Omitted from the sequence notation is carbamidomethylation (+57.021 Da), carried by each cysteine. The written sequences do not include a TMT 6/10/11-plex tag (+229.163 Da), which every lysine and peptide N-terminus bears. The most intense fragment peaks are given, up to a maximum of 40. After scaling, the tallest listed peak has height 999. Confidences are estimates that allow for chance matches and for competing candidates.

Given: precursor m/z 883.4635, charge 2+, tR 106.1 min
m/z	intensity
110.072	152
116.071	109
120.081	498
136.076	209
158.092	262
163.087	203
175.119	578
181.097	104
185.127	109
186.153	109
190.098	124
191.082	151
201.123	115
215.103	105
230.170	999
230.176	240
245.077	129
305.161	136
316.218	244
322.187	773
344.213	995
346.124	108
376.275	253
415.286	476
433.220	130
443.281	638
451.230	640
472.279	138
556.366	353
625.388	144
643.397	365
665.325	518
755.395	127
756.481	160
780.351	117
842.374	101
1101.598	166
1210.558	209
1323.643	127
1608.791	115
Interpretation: NVISLTEDVDEFR
Est. probability: 99%
Mods: only the fixed ones
Formula: C74[13C]4H125N18[15N]O27
Matched intensity: 80%
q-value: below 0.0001
Species: Homo sapiens
Measured neutral mass: 1764.912 Da
Stretches of unproven order: T6-E7, V9-D10
Peak annotations: y1 at 175.119 | y2 at 322.187 | y3 at 451.230 | y5 at 665.325 | y6 at 780.351 | y10 at 1210.558 | y11 at 1323.643 | b1 at 344.213 | b2 at 443.281 | b3 at 556.366 | b4 at 643.397 | b5 at 756.481 | b8 at 1101.598 | y1-NH3 at 158.092 | y2-NH3 at 305.161 | y3-H2O at 433.220 | b4-H2O at 625.388 | a1 at 316.218 | a2 at 415.286 | int. IS at 201.123 | int. DV at 215.103 | int. ED at 245.077 | int. TED at 346.124 | immonium F at 120.081 | cleaved tag at 230.170

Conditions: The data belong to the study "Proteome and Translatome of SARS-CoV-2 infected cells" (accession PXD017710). The biological source of the sample is Homo sapiens. Recorded for this sample: run type: fraction series; material: cells; fraction: 2. The digestion used trypsin. Peptides were fragmented with HCD and the spectra were recorded on Q Exactive HF.